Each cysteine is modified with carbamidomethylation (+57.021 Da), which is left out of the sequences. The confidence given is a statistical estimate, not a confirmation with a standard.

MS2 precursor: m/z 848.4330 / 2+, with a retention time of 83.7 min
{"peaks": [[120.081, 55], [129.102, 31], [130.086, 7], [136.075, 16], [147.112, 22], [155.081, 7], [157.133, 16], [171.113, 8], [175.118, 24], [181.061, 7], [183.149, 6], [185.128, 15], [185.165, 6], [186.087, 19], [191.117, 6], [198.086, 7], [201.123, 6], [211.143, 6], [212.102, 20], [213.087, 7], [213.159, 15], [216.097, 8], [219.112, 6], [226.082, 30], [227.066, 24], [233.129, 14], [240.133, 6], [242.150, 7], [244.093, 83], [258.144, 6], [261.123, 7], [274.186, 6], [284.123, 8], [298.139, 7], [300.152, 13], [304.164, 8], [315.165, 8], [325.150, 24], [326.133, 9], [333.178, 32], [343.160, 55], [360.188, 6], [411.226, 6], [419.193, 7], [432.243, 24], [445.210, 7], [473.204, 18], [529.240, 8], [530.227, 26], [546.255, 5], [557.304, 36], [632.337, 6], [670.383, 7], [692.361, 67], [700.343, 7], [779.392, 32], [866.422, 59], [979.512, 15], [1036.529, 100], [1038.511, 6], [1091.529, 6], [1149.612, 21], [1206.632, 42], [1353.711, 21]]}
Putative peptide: QDVFGIGISSPYVGEK
Confidence: secure
Competing matches: none
Monoisotopic mass: 1694.8516 Da; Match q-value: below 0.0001; Protein match: Uncharacterized protein (PANT1444_LOCUS2509, A0A7S0HBH7); Measured neutral mass: 1694.851 Da; Stretches of unproven order: Q1-D2, P11-Y12, G14-E15
Fragment ions:
120.081: imm. F
129.102: y1-H2O
130.086: y1-NH3
136.075: imm. Y
147.112: y1
171.113: GI internal
201.123: IS internal
216.097: a2
226.082: b2-H2O
227.066: b2-NH3
233.129: PY-CO internal
244.093: b2
258.144: y2-H2O
261.123: PY internal
304.164: VFG internal
315.165: a3
325.150: b3-H2O
326.133: b3-NH3
333.178: y3
343.160: b3
360.188: PYV internal
419.193: DVFG internal
432.243: y4
473.204: b4-NH3
529.240: b5-H2O
530.227: b5-NH3
546.255: PYVGE internal
692.361: y6
779.392: y7
866.422: y8
979.512: y9
1036.529: y10
1149.612: y11
1206.632: y12
1353.711: y13

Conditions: Species of origin: Phaeocystis antarctica. The protease used was trypsin. Instrument | Q Exactive.